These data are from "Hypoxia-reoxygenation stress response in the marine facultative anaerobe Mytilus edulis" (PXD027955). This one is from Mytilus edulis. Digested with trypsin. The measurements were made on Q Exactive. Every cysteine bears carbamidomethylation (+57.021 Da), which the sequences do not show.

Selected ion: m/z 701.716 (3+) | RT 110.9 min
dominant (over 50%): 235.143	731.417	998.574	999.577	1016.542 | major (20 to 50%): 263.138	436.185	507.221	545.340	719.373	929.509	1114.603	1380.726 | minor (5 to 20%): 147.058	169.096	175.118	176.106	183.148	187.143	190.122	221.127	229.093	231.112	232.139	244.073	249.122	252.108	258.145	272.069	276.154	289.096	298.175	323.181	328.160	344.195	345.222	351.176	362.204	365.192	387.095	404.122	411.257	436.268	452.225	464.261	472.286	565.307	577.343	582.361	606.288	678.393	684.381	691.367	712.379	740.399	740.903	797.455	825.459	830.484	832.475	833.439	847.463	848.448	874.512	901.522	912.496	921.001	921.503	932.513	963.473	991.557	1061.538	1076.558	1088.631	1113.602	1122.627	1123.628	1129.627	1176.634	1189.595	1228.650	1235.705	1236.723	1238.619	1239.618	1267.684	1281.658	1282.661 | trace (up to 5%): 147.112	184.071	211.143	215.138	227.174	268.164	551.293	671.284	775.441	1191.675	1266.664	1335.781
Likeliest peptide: YVFTLVGGHISPILVACEK
Conf.: almost certain, 99%
Molecular formula: C98H155N23O26S; Explained intensity: 39%; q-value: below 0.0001; Taxon: Mytilus edulis; Observed mass: 2102.126 Da
Fragment annotation: y1 (147.11) | a2 (235.14) | int(GGH) (252.11) | y2-18 (258.15) | b2 (263.14) | y2 (276.15) | int(ISP) (298.18) | int(FTL-18) (344.20) | int(VGGH) (351.18) | int(FTL) (362.20) | int(GGHI) (365.19) | int(ISPI) (411.26) | y3 (436.19) | y4 (507.22) | y5 (606.29) | y6 (719.37) | y14(2+) (740.40) | y14(2+) 13C (740.90) | y16(2+) (847.46) | y17(2+) (921.00) | y17(2+) 13C (921.50) | y8 (929.51) | y9 (1016.54) | y10 (1129.63) | y13 (1380.73)